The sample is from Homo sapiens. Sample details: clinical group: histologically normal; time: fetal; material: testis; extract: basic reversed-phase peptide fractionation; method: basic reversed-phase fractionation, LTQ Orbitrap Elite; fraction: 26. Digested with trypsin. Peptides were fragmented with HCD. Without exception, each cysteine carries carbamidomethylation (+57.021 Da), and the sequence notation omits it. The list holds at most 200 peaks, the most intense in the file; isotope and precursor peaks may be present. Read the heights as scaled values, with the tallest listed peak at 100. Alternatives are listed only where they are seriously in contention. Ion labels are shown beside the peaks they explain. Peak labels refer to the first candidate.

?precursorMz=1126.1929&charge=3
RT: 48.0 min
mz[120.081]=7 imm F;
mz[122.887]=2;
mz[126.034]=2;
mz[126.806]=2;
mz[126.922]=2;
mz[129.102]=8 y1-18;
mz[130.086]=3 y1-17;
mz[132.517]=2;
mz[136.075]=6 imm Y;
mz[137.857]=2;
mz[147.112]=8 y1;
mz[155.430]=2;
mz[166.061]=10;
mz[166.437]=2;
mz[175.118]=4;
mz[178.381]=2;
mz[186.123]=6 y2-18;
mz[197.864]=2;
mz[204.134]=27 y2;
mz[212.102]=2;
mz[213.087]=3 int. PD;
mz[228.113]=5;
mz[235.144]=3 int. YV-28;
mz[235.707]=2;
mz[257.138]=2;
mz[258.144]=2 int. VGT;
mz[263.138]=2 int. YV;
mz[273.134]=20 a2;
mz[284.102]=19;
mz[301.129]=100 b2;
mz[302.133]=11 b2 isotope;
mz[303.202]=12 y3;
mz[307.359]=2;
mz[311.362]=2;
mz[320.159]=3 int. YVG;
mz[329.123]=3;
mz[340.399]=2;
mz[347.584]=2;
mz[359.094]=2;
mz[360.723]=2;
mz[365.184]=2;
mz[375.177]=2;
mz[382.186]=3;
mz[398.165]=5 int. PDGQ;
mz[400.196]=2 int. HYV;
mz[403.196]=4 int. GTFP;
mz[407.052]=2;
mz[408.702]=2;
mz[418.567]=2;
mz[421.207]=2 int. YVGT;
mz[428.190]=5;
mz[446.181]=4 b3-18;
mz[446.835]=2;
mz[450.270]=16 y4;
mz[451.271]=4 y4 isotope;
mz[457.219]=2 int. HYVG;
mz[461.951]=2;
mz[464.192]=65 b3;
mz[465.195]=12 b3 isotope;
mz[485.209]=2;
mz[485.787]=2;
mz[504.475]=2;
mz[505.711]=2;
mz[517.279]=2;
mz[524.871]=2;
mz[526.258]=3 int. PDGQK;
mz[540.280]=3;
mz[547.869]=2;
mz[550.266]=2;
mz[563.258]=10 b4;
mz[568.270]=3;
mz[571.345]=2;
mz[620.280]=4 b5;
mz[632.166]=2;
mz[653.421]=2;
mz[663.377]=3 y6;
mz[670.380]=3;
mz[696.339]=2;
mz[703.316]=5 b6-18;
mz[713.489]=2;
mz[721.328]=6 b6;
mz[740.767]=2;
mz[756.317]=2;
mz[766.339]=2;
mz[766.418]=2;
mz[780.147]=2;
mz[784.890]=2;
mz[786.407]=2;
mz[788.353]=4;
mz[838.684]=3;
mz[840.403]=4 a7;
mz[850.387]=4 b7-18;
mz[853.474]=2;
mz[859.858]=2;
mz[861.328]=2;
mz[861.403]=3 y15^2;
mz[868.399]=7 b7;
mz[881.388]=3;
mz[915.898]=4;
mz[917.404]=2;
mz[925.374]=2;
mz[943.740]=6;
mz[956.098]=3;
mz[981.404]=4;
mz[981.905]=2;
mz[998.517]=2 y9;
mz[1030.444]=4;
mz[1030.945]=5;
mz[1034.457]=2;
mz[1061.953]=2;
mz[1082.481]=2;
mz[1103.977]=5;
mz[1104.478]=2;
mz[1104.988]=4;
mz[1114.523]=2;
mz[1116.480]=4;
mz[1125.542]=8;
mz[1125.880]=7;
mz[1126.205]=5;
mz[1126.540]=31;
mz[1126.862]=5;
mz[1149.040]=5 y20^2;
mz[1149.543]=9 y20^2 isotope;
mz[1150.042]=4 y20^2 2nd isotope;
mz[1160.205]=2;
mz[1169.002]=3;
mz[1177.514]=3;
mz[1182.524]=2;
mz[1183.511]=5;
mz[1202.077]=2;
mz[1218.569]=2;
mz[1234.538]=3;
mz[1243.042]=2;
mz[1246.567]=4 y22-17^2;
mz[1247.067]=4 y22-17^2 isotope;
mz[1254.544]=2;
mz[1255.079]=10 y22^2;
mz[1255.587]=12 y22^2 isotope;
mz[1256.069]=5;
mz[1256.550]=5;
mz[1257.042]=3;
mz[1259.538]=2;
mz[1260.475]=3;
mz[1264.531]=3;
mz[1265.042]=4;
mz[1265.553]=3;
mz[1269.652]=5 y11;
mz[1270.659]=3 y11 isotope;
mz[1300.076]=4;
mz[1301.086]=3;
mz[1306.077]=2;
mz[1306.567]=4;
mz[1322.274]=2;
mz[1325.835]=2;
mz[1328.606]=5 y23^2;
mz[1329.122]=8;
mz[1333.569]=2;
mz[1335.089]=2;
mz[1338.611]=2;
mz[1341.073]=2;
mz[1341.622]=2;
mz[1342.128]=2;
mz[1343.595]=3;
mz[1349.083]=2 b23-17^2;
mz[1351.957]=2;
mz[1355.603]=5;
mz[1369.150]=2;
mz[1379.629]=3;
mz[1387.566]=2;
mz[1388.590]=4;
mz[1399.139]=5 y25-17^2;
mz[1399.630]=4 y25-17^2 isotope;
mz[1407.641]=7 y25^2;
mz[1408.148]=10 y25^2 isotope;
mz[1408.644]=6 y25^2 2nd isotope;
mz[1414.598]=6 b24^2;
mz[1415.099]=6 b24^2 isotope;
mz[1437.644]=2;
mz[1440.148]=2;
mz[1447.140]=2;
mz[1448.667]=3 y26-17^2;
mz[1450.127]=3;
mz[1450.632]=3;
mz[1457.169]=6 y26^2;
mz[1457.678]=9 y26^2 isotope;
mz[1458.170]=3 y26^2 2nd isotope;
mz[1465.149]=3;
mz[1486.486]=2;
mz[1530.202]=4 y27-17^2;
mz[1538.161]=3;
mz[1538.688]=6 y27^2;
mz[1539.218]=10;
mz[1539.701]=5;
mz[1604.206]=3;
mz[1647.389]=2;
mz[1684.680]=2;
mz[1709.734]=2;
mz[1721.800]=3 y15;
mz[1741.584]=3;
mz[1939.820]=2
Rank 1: YHYVGTFPDGQKFDSSYDRDSTFNVFVGK [99%]
Modifications: none
Elemental formula: C155H214N38O48
Mass error: +2.8 ppm
Intensity explained: 55%
Taxon: Homo sapiens